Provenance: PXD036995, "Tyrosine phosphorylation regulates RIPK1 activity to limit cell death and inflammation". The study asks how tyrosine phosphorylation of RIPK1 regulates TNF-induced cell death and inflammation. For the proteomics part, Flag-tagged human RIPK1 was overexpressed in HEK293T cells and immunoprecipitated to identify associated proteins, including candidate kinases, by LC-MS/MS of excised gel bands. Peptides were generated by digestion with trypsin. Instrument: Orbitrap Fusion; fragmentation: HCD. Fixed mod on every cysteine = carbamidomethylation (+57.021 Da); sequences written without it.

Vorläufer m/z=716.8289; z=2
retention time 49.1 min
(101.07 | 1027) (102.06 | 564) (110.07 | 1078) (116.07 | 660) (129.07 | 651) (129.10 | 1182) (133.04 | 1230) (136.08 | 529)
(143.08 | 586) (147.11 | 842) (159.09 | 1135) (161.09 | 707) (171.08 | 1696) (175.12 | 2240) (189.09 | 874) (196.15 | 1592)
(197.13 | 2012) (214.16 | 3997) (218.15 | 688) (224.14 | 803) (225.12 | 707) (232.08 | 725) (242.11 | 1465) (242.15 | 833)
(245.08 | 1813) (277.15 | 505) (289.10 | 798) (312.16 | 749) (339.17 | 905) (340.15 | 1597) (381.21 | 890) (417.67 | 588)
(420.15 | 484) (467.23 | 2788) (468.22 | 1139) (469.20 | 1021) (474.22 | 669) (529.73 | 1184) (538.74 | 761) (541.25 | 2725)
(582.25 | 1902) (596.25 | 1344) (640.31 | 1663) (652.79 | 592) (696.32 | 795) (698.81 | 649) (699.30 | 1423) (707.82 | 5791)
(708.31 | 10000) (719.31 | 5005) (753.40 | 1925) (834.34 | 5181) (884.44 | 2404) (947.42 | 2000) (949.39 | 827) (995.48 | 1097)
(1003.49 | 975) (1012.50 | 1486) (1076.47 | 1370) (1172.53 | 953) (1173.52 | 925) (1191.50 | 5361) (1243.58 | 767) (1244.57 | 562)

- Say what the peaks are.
  101.07 a(1) | 102.06 imm. E | 110.07 imm. H | 136.08 imm. Y | 175.12 y(1) | 214.16 a(2) | 224.14 b(2)-H2O | 225.12 b(2)-NH3 | 242.15 b(2) | 245.08 int. DE | 339.17 b(3)-H2O | 340.15 b(3)-NH3 | 417.67 y(6)++ | 467.23 y(3) | 468.22 b(4)-H2O | 469.20 b(4)-NH3 | 474.22 y(7)++ | 529.73 y(8)-H2O++ | 538.74 y(8)++ | 582.25 y(4) | 596.25 y(9)++ | 652.79 y(10)++ | 696.32 b(6)-H2O | 707.82 parent-H2O++ | 708.31 parent-NH3++ | 719.31 y(5) | 834.34 y(6) | 947.42 y(7) | 949.39 b(8)-NH3 | 1076.47 y(8) | 1191.50 y(9)

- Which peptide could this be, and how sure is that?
  QIDEIDHDYER (firm, 99%)